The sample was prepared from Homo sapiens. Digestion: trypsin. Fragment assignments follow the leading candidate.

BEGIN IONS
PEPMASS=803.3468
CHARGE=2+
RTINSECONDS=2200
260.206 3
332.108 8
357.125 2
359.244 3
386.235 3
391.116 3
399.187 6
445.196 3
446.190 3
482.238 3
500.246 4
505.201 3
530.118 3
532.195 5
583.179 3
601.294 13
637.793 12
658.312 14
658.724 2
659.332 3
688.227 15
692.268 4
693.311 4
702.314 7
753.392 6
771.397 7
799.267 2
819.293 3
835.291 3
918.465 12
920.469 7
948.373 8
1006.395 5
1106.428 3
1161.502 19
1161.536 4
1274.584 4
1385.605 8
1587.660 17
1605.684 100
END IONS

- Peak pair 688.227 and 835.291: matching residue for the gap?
  Observed 147.064, residue mass 147.068, matched to phenylalanine (F).

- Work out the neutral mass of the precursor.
  (m/z − 1.00728) × 2 = 1604.679 Da.

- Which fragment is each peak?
  1605.684  precursor
1161.502  y9
688.227  b5
658.312  y6
601.294  y5
637.793  y10++
918.465  y8
332.108  b3
948.373  b7
1385.605  y11-H2O
771.397  y7
702.314  y11++
753.392  y7-H2O
1274.584  y10
500.246  y4
693.311  y11-H2O++
835.291  b6
445.196  b4
482.238  y4-H2O

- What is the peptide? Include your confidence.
  DSELY(ph)FLGTDTHK, very strong